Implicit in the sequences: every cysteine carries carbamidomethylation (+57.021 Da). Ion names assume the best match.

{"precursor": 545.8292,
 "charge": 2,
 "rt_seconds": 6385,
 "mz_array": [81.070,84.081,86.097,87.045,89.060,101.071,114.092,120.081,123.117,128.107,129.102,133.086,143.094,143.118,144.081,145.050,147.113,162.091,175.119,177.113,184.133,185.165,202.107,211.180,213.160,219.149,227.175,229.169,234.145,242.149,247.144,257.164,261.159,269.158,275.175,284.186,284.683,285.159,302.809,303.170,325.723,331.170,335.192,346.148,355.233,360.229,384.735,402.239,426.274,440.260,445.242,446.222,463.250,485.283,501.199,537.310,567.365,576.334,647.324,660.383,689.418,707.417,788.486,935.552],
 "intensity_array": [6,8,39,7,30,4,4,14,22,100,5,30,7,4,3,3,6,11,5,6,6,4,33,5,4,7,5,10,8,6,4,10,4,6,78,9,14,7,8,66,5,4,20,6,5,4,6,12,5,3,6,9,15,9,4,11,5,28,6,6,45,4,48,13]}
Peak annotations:
* 84.08 = imm. K-NH3
* 86.10 = imm. L/I
* 101.07 = imm. Q
* 120.08 = imm. F
* 128.11 = a1
* 129.10 = y1-H2O
* 147.11 = y1
* 185.17 = internal-VL-CO
* 213.16 = internal-VL
* 219.15 = internal-FV-CO
* 227.18 = internal-LL
* 234.15 = y2
* 242.15 = internal-LQ
* 247.14 = internal-FV
* 275.18 = a2
* 285.16 = b2-H2O
* 303.17 = b2
* 335.19 = y3
* 355.23 = internal-LLQ
* 360.23 = internal-FVL
* 402.24 = b3
* 445.24 = y4-H2O
* 446.22 = y4-NH3
* 463.25 = y4
* 537.31 = prec-NH3++
* 576.33 = y5
* 689.42 = y6
* 788.49 = y7
* 935.55 = y8
Best hit: (ac)-LFVLLQTSK
Confidence in the match: 85%
Could also be: other - 15%
Formula: C52H87N11O14
Cleavages seen: 8 of 8
Source protein: Ubiquitin carboxyl-terminal hydrolase 47 (Usp47, Q8BY87)
Residues whose order the peaks leave open: none

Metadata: Sample from Mus musculus. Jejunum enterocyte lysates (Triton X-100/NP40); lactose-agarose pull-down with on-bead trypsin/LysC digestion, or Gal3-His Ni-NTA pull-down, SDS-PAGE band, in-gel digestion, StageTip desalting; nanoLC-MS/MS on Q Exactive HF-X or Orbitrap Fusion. Conditions of this sample: strain: C57BL/6; material: jejunum enterocytes. Digestion protease: trypsin. Ion dissociation was performed by HCD.